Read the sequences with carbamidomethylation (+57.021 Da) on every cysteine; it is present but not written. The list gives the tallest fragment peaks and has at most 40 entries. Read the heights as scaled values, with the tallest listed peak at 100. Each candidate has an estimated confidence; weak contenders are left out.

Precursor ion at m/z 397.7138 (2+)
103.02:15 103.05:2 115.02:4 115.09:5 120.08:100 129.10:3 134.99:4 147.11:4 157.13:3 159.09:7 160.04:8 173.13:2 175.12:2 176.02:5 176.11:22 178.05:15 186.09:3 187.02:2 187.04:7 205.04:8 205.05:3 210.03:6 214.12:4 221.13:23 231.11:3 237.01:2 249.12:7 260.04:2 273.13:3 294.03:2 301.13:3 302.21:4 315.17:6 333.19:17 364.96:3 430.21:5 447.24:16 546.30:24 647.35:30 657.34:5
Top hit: TFVNGTR - 90%
Calculated mass: 793.4083 Da; Protein match: Unconventional myosin-VIIa (MYO7A, Q13402); Location: 1234-1240; Species: Homo sapiens; Order taken from the database: T1-F2, G5-T6
Interpreted peaks:
- 120.08: Imm-F
- 175.12: y1
- 214.12: VN internal
- 221.13: a2
- 231.11: b2-H2O
- 249.12: b2
- 333.19: y3
- 430.21: y4-NH3
- 447.24: y4
- 546.30: y5

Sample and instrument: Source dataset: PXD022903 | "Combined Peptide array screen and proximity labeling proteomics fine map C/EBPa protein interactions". In terms of species, the sample is from Homo sapiens. The proteins had been digested by trypsin. Ion dissociation was performed by HCD.